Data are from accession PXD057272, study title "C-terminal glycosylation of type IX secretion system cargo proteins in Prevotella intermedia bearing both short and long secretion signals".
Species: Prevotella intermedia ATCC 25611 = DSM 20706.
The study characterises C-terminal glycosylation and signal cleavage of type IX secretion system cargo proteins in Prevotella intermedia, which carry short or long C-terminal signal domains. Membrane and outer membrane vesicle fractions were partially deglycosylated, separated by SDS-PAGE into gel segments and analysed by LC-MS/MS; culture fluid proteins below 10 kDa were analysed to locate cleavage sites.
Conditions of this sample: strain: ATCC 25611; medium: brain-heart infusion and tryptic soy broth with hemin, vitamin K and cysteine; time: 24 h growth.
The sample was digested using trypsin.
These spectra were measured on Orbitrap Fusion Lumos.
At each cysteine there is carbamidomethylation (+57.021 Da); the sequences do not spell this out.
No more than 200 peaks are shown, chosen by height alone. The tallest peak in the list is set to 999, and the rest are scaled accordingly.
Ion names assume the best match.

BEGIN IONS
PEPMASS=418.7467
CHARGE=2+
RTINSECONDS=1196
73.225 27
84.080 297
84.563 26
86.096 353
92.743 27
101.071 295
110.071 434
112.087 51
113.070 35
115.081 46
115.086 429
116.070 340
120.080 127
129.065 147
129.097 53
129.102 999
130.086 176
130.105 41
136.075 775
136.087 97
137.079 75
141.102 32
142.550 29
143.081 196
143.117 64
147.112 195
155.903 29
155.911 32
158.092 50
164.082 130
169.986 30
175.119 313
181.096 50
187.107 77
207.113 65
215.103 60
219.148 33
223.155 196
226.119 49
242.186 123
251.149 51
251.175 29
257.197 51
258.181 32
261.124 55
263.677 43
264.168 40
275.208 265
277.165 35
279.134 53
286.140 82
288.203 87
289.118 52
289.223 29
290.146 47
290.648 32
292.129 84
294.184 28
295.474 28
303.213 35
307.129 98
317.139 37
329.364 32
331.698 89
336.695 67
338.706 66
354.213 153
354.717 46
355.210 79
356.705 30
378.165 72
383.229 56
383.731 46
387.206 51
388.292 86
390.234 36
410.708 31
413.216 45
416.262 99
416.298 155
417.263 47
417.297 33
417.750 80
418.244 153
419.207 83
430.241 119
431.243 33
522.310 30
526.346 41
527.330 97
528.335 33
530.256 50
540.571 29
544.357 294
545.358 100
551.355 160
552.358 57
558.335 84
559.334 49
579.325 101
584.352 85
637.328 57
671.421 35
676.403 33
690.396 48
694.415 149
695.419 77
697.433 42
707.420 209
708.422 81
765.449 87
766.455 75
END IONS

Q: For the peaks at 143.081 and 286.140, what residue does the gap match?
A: Between the peaks lies a gap of 143.059, matching glutamate (E) with methylation, for which the residue mass is 143.058.

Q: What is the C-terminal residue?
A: Lysine, written K.

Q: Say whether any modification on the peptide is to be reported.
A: Yes. Reportable: methylation on E3.

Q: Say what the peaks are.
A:
| m/z | ion |
|---|---|
| 147.112 | y1+ |
| 275.208 | y2+ |
| 388.292 | y3+ |
| 551.355 | y4+ |
| 694.415 | y5+ |
| 765.449 | y6+ |
| 383.229 | y6++ |
| 143.081 | b2+ |
| 286.140 | b3+ |
| 129.102 | y1-H2O+ |
| 130.086 | y1-NH3+ |
| 257.197 | y2-H2O+ |
| 258.181 | y2-NH3+ |
| 676.403 | y5-H2O+ |
| 338.706 | y5-H2O++ |
| 115.086 | a2+ |
| 378.165 | int(AE[Methyl]Y) |
| 84.080 | imm(K-NH3) |
| 86.096 | imm(L/I) |
| 136.075 | imm(Y) |
| 130.105 | y1-H2O+ iso1 |
| 137.079 | imm(Y) iso1 |
| 383.731 | y6++ iso1 |
| 552.358 | y4+ iso1 |
| 695.419 | y5+ iso1 |
| 766.455 | y6+ iso1 |

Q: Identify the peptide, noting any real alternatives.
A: AAE[Methyl]YIKK, probability 90%

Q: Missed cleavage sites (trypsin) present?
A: It contains 1, located after K6.